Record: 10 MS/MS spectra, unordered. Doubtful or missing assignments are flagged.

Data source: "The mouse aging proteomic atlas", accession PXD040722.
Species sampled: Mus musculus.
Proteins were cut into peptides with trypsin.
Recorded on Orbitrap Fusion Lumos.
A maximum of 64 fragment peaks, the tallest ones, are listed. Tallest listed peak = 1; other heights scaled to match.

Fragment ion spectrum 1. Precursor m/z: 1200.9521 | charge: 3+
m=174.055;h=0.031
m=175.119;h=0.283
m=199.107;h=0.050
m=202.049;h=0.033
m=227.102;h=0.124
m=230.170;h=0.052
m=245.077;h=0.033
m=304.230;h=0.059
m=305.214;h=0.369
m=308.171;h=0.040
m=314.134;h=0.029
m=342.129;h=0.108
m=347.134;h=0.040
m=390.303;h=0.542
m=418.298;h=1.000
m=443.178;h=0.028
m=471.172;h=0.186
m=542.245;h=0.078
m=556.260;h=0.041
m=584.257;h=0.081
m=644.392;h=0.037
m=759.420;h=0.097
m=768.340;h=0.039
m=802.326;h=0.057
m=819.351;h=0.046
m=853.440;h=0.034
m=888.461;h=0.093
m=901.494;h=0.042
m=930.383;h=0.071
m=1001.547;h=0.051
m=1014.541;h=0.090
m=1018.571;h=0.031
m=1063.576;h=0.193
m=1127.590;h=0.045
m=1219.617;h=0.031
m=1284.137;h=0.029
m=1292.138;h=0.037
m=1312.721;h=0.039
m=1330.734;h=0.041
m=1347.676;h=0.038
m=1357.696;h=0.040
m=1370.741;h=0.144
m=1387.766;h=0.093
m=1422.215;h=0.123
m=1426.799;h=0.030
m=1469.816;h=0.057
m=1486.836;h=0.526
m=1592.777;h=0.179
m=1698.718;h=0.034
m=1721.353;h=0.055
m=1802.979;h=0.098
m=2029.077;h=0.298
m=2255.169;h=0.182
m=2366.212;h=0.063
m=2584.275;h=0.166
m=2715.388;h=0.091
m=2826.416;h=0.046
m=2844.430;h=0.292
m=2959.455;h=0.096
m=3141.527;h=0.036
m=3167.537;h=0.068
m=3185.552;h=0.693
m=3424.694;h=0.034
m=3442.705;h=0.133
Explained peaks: y1 +R (175.119); y7 (853.440); y9 +PI (1063.576); y12 +PAR (1387.766); y13 +V (1486.836); y16²⁺ +SLD (901.494); y18²⁺ +PE (1014.541); y20²⁺ +PE (1127.590); b1 +(+304.21)-I (418.298); b3 +PE (644.392); b4 +D (759.420); b5 +E (888.461); b6 +I (1001.547); b7 +W(+31.99) (1219.617); b8 +Q (1347.676); y12-NH3 (1370.741); y13-NH3 (1469.816); y22-NH3²⁺ (1292.138); a1 (390.303); PE-CO internal (199.107); PE internal (227.102); ED internal (245.077); PES internal (314.134); PED internal (342.129); W(+31.99)Q internal (347.134); EPES internal (443.178); PEDE internal (471.172); PESLD internal (542.245); PEDEI internal (584.257); PEDEIW(+31.99) internal (802.326); cleaved tag (305.214)
Putative peptide: (+304.21)-IPEDEIW(+31.99)QPEPESLDVPARPITSTFLER [probable, 90%]
Taxon: Mus musculus

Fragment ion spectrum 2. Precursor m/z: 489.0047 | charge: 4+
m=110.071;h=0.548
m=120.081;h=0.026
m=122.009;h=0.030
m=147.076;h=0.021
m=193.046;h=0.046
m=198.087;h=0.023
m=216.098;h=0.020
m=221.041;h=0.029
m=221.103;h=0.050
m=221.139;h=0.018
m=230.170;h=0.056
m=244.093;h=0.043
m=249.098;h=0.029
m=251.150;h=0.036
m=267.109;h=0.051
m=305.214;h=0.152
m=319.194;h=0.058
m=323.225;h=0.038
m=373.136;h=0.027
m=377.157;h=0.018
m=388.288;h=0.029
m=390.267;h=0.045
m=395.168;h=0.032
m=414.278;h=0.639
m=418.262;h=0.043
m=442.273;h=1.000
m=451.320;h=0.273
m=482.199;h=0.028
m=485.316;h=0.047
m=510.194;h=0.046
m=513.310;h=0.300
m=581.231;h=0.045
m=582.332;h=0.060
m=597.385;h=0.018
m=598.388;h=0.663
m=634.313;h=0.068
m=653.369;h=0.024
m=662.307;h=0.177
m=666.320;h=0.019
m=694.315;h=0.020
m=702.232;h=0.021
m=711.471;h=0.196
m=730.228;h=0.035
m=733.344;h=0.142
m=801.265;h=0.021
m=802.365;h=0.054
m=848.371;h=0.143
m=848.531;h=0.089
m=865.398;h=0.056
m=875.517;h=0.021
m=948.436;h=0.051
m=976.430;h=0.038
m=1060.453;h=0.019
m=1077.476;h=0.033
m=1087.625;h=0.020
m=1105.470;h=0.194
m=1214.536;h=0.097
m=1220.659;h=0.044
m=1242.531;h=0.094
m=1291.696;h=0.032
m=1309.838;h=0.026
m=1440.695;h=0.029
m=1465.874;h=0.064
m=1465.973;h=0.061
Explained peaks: y1 +K[+304.2071] (451.320); y2 +F (598.388); y3 +I (711.471); y4 +H (848.531); y7 +N[+0.9840]QE (1220.659); y8 +A (1291.696); y9 +C[+45.9877] (1440.695); b1 +[+304.2071]-H (442.273); b2 +A (513.310); b3 +C[+45.9877] (662.307); b4 +A (733.344); b5 +N[+0.9840] (848.371); b6 +Q (976.430); b7 +E (1105.470); b8 +H (1242.531); y6-H2O (1087.625); a1 (414.278); a2 (485.316); a3 (634.313); a6 (948.436); a7 (1077.476); a8 (1214.536); AC[+45.9877]-CO internal (193.046); N[+0.9840]Q-CO internal (216.098); AC[+45.9877] internal (221.041); N[+0.9840]Q internal (244.093); EH-H2O internal (249.098); HI internal (251.150); EH internal (267.109); N[+0.9840]QE internal (373.136); QEH-H2O internal (377.157); QEH internal (395.168); N[+0.9840]QEH internal (510.194); immonium H (110.071); immonium F (120.081); cleaved tag (305.214)
Putative peptide: [+304.2071]-HAC[+45.9877]AN[+0.9840]QEHIFK[+304.2071] [probable, 90%]
Taxon: Mus musculus

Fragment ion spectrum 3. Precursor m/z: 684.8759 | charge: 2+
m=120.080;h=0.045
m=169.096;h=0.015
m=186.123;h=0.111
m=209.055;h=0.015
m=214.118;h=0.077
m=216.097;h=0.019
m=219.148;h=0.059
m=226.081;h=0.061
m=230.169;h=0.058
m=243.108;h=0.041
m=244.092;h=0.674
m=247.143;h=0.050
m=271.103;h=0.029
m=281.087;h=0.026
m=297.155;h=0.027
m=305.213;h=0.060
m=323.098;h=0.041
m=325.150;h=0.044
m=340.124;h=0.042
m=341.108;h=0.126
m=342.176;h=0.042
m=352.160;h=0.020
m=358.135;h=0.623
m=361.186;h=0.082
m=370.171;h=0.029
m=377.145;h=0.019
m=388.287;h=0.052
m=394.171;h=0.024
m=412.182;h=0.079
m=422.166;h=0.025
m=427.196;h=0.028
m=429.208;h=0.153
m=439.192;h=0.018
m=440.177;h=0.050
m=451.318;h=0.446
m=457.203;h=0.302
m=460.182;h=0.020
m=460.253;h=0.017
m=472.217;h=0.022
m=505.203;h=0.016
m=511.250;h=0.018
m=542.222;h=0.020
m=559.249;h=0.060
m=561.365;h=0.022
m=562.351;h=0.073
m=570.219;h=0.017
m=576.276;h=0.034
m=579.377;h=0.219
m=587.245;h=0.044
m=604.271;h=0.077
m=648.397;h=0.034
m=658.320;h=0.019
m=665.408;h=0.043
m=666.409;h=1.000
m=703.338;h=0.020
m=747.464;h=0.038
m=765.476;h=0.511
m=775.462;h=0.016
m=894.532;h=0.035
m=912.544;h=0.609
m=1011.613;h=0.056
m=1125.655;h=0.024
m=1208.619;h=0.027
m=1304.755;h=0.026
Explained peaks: y1 +K(+304.21) (451.318); y2 +Q (579.377); y3 +S (666.409); y4 +V (765.476); y5 +F (912.544); y6 +V (1011.613); y7 +N (1125.655); b2 +DQ (244.092); b3 +N (358.135); b4 +V (457.203); b5 +F (604.271); b6 +V (703.338); y2-H2O (561.365); y2-NH3 (562.351); y3-H2O (648.397); y4-H2O (747.464); y5-H2O (894.532); b2-H2O (226.081); b3-H2O (340.124); b3-NH3 (341.108); b4-H2O (439.192); b4-NH3 (440.177); b5-NH3 (587.245); a2 (216.097); a4 (429.208); a5 (576.276); NV-CO internal (186.123); NV internal (214.118); VF-CO internal (219.148); QN internal (243.108); VF internal (247.143); QNV internal (342.176); NVF internal (361.186); NVFV internal (460.253); immonium F (120.080); cleaved tag (305.213)
Putative peptide: DQNVFVSQK(+304.21) [secure, 99%]
Taxon: Mus musculus

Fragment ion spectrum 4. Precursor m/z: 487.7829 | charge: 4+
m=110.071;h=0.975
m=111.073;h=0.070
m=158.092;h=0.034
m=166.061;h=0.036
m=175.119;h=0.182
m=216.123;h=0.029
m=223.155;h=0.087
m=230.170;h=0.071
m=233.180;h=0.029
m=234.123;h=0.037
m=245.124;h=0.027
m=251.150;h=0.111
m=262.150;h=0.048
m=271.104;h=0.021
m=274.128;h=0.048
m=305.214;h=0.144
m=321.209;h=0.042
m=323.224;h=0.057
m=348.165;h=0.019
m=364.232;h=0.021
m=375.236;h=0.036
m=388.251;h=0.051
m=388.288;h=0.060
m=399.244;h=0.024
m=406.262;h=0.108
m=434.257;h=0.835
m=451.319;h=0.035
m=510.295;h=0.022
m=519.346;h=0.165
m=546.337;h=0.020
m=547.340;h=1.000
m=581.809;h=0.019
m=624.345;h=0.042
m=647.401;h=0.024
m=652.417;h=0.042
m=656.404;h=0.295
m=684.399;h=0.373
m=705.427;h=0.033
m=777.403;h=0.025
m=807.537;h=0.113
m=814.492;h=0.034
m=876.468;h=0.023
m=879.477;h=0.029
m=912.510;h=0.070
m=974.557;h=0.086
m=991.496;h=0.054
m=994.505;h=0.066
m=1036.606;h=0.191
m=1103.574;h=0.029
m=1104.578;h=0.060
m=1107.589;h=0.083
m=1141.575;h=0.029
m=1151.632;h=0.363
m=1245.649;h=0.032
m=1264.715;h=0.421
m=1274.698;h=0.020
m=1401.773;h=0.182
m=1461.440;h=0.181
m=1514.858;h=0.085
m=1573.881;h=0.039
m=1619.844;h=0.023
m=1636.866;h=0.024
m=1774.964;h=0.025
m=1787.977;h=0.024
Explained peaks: y1 +R (175.119); y2 +S (262.150); y3 +L (375.236); y4 +K(+304.21) (807.537); y6 +NN(+0.98) (1036.606); y7 +D (1151.632); y8 +L (1264.715); y9 +H (1401.773); y10 +L (1514.858); b1 +(+304.21)-E (434.257); b2 +L (547.340); b3 +H (684.399); b4²⁺ +L (399.244); b5 +D (912.510); b7 +NN(+0.98) (1141.575); b8 +K(+304.21) (1573.881); y1-NH3 (158.092); y2-NH3 (245.124); y6-NH3²⁺ (510.295); y8-NH3²⁺ (624.345); a1 (406.262); a2 (519.346); a3 (656.404); precursor²⁺ (974.557); LH-CO internal (223.155); LH internal (251.150); LHL internal (364.232); DNN(+0.98)K(+304.21) internal (777.403); immonium H (110.071); cleaved tag (305.214); immonium H M+1 (111.073)
Putative peptide: (+304.21)-ELHLDNN(+0.98)K(+304.21)LSR [uncertain, 55%] or (+304.21)-ELHLDN(+0.98)NK(+304.21)LSR [uncertain, 40%]
The fragments leave the site open.
Taxon: Mus musculus

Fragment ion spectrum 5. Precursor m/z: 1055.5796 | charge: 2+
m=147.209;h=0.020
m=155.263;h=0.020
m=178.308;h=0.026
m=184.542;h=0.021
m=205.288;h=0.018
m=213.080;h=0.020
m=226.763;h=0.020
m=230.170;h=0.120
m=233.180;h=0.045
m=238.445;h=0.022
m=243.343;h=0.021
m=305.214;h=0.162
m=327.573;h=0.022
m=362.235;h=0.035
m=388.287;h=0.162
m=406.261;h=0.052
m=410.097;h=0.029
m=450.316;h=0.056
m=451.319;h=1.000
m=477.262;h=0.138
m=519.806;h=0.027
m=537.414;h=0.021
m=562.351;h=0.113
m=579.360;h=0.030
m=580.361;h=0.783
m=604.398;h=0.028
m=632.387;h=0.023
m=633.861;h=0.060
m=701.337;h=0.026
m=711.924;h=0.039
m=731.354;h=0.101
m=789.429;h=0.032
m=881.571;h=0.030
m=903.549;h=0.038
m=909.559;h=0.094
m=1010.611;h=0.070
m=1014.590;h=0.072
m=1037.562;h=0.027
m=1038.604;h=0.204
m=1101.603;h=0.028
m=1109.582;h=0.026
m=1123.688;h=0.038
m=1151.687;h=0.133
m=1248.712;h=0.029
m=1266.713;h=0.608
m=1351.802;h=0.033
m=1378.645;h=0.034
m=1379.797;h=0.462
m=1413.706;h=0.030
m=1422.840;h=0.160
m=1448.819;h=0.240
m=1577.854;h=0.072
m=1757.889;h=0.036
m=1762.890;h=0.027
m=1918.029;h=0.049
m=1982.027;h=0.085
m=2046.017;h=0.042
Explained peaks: y1 +K[+304.2071] (451.319); y2 +E (580.361); b1 +[+304.2071]-G (362.235); b2 +D (477.262); b3 +K[+304.2071] (909.559); b4 +E (1038.604); b5 +L (1151.687); b6 +D (1266.713); b6²⁺ (633.861); b7 +L (1379.797); y2-H2O (562.351); b6-H2O (1248.712); a3 (881.571); a4 (1010.611); a5 (1123.688); a7 (1351.802); cleaved tag (305.214)
Putative peptide: [+304.2071]-GDK[+304.2071]ELDLC[+45.9877]EK[+304.2071] picked at isotope +2 [probable, 90%]
Taxon: Mus musculus

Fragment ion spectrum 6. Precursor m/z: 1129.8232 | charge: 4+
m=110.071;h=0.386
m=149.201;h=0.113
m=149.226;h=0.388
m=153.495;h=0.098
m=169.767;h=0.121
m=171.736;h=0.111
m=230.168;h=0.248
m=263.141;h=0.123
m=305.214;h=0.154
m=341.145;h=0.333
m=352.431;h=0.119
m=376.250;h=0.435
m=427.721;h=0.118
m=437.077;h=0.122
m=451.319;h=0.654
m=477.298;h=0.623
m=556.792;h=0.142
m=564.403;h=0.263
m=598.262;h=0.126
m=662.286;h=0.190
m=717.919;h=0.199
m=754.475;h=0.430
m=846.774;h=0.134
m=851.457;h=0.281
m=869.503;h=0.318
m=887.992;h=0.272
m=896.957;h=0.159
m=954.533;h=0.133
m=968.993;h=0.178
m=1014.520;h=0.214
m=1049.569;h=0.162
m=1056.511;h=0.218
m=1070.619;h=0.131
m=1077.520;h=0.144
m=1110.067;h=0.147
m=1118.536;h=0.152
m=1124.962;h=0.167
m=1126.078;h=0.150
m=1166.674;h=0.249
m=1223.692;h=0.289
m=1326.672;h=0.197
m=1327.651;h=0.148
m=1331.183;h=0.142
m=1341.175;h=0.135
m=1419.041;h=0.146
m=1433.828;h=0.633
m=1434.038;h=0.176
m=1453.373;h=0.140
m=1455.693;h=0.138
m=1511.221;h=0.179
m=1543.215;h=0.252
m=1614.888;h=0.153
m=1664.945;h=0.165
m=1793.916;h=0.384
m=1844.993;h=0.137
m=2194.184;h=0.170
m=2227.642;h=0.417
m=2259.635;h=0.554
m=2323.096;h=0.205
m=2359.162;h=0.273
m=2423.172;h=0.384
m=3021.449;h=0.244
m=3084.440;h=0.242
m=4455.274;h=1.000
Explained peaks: y1 +K(+304.21) (451.319); y2 +L (564.403); y3 +W(+3.99) (754.475); y4 +D (869.503); y7 +PSL (1166.674); y8 +G (1223.692); y10 +PL (1433.828); y17 (2194.184); b1 +(+304.21)-A (376.250); b2 +T (477.298); b5 +PYN (851.457); b6 +Y (1014.520); b13²⁺ (896.957); b18 (2323.096); PQD internal (341.145); PSHPQD internal (662.286); immonium H (110.071); cleaved tag (305.214)
Putative peptide: (+304.21)-ATPYNYPVPVRDDGNM(+15.99)PDVPSHPQDPLGPSLDW(+3.99)LK(+304.21) [outside chance, 30%] or (+304.21)-ATPYNYPVPVRDDGNMP(+15.99)DVPSHPQDPLGPSLDW(+3.99)LK(+304.21) [outside chance, 5%] or anything else [favoured, 65%]
The fragments leave the site open.

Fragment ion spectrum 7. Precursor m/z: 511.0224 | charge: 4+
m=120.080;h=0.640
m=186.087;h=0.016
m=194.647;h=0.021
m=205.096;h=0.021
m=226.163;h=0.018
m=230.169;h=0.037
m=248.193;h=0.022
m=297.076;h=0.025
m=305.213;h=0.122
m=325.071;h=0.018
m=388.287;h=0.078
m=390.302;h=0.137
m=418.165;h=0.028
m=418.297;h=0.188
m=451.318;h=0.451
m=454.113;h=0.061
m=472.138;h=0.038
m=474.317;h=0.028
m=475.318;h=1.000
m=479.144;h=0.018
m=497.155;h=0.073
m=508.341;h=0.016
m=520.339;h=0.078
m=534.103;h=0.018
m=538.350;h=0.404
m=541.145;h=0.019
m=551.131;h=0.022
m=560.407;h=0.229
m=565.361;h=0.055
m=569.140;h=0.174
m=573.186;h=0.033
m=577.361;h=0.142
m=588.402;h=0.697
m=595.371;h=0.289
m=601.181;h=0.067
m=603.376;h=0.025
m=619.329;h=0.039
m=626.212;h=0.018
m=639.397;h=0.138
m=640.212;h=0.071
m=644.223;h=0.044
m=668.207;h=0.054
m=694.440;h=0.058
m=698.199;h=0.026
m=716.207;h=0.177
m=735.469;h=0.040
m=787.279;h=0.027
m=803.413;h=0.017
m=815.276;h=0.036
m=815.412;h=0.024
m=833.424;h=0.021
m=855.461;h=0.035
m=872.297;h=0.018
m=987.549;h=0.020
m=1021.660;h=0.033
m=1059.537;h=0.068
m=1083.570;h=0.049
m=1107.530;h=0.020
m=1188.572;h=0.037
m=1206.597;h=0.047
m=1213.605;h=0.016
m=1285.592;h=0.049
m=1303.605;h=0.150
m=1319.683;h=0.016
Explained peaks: y1 +K(+304.21) (451.318); y1²⁺ (226.163); y2 +S (538.350); y3 +T (639.397); b1 +(+304.21)-I (418.297); b2 +G (475.318); b3 +I (588.402); b4 +F (735.469); b7 +GQD(+23.96) (1059.537); b8 +E (1188.572); b9 +D (1303.605); y2-H2O (520.339); b9-H2O (1285.592); a1 (390.302); a3 (560.407); GQ internal (186.087); FG internal (205.096); GQD(+23.96) internal (325.071); GQD(+23.96)E internal (454.113); FGQD(+23.96) internal (472.138); immonium F (120.080); cleaved tag (305.213)
Putative peptide: (+304.21)-IGIFGQDEDVTSK(+304.21) with an aluminium ion in place of three protons (+23.958 Da); the site is not settled [probable, 90%]
Taxon: Mus musculus

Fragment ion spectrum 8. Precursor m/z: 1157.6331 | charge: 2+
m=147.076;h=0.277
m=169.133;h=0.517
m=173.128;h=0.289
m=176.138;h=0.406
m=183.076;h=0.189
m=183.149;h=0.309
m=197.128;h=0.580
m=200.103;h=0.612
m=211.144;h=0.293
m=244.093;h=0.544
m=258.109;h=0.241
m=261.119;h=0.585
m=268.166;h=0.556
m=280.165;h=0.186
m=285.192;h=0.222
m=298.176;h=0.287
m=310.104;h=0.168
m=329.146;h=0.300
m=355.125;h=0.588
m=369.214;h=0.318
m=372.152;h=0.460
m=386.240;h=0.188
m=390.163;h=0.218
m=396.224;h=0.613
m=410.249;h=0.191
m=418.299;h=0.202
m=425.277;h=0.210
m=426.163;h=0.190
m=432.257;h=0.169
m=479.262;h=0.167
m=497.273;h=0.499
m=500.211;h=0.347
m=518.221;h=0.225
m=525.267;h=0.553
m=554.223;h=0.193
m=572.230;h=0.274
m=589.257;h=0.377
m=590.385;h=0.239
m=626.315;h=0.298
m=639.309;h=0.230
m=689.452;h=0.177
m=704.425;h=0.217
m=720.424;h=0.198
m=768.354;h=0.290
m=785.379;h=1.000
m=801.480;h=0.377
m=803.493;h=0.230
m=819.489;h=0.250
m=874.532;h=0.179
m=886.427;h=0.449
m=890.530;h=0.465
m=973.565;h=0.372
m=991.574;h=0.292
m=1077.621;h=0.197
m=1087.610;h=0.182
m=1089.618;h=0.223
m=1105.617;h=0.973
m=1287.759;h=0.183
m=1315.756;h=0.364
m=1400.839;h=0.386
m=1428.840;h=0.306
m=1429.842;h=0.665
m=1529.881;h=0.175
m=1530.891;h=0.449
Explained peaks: no assignments
Putative peptide: no reliable match

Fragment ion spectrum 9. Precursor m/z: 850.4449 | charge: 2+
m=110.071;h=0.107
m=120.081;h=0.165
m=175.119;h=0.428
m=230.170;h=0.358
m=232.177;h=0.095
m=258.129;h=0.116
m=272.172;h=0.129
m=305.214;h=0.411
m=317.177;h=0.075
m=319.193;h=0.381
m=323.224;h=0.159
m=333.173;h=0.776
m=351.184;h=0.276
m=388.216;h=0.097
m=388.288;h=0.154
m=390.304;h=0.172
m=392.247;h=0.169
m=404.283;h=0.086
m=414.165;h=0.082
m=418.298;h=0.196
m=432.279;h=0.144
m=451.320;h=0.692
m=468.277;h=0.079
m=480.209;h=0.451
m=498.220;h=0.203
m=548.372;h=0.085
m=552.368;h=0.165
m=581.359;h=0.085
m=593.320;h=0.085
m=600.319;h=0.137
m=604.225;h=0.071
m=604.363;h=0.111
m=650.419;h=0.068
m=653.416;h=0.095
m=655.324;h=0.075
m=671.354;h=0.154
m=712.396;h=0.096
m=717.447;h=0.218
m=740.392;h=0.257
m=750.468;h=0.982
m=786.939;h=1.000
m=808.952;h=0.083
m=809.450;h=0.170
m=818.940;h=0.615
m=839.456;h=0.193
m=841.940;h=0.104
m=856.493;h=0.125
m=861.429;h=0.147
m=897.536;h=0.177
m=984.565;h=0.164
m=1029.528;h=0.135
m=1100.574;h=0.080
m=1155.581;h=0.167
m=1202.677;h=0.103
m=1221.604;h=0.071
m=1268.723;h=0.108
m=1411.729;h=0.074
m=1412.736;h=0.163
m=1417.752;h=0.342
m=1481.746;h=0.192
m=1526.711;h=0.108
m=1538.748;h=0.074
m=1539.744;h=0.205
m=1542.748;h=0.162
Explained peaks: y1 +K[+304.2071] (451.320); y2 +C[+45.9877] (600.319); y3 +A (671.354); y4 +W[+3.9949] (861.429); y8 (1221.604); b1 +[+304.2071]-S (392.247); b4 +SGG (593.320); b5 +F (740.392); b6 +V (839.456); b7 +W[+3.9949] (1029.528); b8 +A (1100.574); a5 (712.396); precursor-NH3²⁺ (841.940); immonium F (120.081); cleaved tag (305.214)
Putative peptide: [+304.2071]-SSGGFVW[+3.9949]AC[+45.9877]K[+304.2071] [uncertain, 40%] or anything else [uncertain, 60%]

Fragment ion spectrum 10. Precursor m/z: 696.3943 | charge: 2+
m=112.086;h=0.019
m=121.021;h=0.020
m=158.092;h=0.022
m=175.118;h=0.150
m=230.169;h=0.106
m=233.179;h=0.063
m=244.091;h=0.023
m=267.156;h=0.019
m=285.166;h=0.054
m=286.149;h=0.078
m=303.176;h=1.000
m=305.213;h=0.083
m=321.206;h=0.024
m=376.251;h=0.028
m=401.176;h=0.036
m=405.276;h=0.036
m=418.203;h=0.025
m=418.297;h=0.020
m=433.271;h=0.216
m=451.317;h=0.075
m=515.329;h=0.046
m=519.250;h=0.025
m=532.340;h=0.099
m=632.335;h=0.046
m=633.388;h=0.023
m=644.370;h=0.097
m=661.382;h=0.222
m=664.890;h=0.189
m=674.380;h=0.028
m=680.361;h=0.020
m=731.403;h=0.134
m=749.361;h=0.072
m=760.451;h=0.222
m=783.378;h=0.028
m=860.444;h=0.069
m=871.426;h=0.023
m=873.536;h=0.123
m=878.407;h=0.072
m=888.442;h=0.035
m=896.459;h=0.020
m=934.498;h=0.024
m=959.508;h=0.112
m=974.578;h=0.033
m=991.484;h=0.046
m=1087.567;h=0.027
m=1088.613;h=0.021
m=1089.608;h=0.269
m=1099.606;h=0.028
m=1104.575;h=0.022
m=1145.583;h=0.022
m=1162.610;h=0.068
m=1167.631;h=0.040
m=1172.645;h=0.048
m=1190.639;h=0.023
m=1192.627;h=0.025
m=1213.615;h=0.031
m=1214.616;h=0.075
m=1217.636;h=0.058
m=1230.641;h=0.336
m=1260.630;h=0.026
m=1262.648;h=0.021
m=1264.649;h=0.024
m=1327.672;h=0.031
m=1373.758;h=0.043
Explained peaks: y1 +R (175.118); y2 +Q (303.176); y3 +N(+0.98) (418.203); y4 +T (519.250); y5 +L (632.335); y6 +V (731.403); y7 +E (860.444); y8 +V (959.508); b1 +(+304.21)-Q (433.271); b2 +V (532.340); b3 +E (661.382); b4 +V (760.451); b5 +L (873.536); b6 +T (974.578); b7 +N(+0.98) (1089.608); y1-NH3 (158.092); y2-H2O (285.166); y2-NH3 (286.149); y3-NH3 (401.176); a1 (405.276); a3 (633.388); N(+0.98)Q internal (244.091); immonium R-NH3 (112.086); cleaved tag (305.213)
Putative peptide: (+304.21)-QVEVLTN(+0.98)QR [secure, 99%]
Taxon: Mus musculus